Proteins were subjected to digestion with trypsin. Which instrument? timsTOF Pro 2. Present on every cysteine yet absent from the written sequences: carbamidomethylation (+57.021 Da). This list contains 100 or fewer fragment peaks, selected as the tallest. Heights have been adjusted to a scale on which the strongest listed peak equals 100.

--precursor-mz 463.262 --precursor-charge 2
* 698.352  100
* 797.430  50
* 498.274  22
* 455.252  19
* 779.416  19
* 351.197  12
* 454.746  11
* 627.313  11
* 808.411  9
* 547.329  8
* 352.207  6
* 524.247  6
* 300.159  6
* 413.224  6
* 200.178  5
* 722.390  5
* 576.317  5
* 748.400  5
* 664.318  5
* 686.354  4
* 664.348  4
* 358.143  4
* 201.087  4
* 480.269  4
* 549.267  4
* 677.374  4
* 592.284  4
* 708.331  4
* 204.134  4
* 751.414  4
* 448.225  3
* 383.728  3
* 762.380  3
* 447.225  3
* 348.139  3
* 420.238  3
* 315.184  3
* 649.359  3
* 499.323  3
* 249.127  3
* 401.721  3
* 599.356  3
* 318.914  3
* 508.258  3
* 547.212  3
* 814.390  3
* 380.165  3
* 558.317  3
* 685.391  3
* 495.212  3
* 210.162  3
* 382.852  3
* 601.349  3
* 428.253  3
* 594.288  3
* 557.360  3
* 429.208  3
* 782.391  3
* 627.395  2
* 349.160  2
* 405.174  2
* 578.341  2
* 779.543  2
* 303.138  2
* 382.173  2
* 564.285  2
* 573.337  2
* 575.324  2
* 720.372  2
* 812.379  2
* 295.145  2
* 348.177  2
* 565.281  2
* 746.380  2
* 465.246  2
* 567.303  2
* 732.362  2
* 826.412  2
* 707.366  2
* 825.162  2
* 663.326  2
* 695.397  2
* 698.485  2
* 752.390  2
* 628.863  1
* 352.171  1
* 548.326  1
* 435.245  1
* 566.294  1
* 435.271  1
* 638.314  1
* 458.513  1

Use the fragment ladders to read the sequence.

The neutral mass is 924.509 Da for the 2+ precursor at m/z 463.262.

The y ions, taken from the C-terminus, build up from water plus a proton (19.018):
y2 204.134: +185.116 = a gap that could be G + K
y3 351.197: +147.063 = F
y4 498.274: +147.077 = F
y5 627.313: +129.039 = E
y6 698.352: +71.039 = A
y7 797.430: +99.078 = V
Mass difference, last y ion to MH+: 128.09 = K

We read the b series from the N-terminus, starting from a proton (1.007):
b ion 428.253: +427.246 = a gap, not read here
b ion 575.324: +147.071 = F
b ion 722.390: +147.066 = F
b ion 779.416: +57.026 = G
Step from the final b ion to the whole peptide (MH+ - H2O): 128.09 = K

The peptide comes out as KVAEFFGK, calculated mass 924.507 Da.

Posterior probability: 0.99
Peak labels: 204.134 = y2 | 351.197 = y3 | 498.274 = y4 | 627.313 = y5 | 698.352 = y6 | 797.430 = y7 | 428.253 = b4 | 575.324 = b5 | 722.390 = b6 | 779.416 = b7 | 210.162 = b2-H2O | 762.380 = b7-NH3 | 200.178 = a2 | 547.329 = a5 | 751.414 = a7 | 454.746 = parent-NH3++ | 201.087 = int AE | 295.145 = int FF | 300.159 = int VAE | 447.225 = int VAEF